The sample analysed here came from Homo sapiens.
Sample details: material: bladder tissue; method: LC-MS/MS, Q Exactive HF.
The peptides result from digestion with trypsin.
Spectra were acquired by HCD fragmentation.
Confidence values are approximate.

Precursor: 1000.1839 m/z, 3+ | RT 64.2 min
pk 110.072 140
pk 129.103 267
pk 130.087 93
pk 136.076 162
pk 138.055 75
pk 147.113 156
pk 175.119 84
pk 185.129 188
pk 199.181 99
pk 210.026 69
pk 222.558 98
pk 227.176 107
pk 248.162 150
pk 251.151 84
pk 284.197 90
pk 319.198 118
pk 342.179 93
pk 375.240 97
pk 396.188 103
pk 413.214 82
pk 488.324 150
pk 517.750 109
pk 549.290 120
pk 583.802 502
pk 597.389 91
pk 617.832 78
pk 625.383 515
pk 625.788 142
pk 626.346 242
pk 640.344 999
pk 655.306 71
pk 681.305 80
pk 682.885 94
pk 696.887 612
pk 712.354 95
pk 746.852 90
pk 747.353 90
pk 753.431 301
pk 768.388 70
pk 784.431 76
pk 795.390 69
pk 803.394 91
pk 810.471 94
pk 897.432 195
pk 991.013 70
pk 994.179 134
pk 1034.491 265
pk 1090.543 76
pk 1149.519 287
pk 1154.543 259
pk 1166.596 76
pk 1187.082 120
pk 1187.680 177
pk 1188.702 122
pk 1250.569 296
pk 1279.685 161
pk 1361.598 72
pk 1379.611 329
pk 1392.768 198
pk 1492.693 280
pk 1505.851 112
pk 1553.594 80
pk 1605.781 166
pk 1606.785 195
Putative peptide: KFVIHPESNNLIIIETDHNAYTEATK at M+1
Confidence: 90%
Modifications: none
Formula: C134H209N35O43
Calculated mass: 2996.5244 Da
Bond coverage: 17 of 25
Source protein: Splicing factor 3B subunit 3 (SF3B3, Q15393)
Protein positions: 787-812
Order taken from the database: K1-V3, P6-N10, N19-A20, T22-E23
Peaks accounted for: {"immonium H": 110.072, "y1-H2O": 129.103, "y1-NH3": 130.087, "immonium Y": 136.076, "y1": 147.113, "internal-LI-CO": 199.181, "internal-LI": 227.176, "y2": 248.162, "internal-IH": 251.151, "y3": 319.198, "internal-NNL": 342.179, "b3": 375.240, "b4": 488.324, "y9 2+": 517.750, "y5": 549.290, "b10 2+": 583.802, "a5": 597.389, "b5": 625.383, "y11 2+": 625.788, "b11 2+": 640.344, "internal-PESNNL": 655.306, "y12-H2O 2+": 681.305, "b12 2+": 696.887, "y6": 712.354, "y13 2+": 746.852, "y13 2+ iso1": 747.353, "b13 2+": 753.431, "y14 2+": 803.394, "y8": 897.432, "precursor-NH3 3+": 994.179, "y9": 1034.491, "y10": 1149.519, "b10": 1166.596, "y21 2+": 1187.082, "y11": 1250.569, "b11": 1279.685, "y12-H2O": 1361.598, "y12": 1379.611, "b12": 1392.768, "y13": 1492.693, "b13": 1505.851, "y14": 1605.781, "y14 iso1": 1606.785}